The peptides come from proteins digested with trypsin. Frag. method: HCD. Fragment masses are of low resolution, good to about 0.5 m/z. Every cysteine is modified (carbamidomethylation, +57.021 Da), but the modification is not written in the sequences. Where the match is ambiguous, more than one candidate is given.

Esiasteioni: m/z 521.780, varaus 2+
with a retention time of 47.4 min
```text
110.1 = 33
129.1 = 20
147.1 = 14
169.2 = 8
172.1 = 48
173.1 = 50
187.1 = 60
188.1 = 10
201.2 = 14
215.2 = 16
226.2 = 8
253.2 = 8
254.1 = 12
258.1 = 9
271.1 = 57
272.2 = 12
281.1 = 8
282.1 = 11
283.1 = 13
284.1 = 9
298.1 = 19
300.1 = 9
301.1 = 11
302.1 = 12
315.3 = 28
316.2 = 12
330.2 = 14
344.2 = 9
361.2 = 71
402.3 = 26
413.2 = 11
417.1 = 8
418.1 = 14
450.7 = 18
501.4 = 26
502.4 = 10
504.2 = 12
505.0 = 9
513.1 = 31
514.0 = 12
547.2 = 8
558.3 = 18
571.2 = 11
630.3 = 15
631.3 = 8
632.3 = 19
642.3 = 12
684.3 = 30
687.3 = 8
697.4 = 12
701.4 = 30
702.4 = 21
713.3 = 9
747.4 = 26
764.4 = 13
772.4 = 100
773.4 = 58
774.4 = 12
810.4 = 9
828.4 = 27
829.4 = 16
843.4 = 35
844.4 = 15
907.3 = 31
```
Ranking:
* NGVAAEVSPAK (prob. 99%)
PTMs: none
Elemental formula: C44H75N13O16
Calculated mass: 1041.5455 Da
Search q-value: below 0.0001
Measured neutral mass: 1041.545 Da
Stretches of unproven order: N1-G2, P9-A10
Annotation: 772.4 [y8] | 773.4 [y8 isotope] | 271.1 [b3] | 172.1 [b2] | 513.1 [parent-H2O++] | 701.4 [y7] | 315.3 [y3] | 402.3 [y4] | 501.4 [y5] | 129.1 [y1-H2O] | 298.1 [y3-NH3] | 630.3 [y6] | 201.2 [y2-NH3] | 147.1 [y1] | 254.1 [b3-NH3] | 413.2 [b5] | 502.4 [y5 isotope] | 631.3 [y6 isotope] | 253.2 [b3-H2O]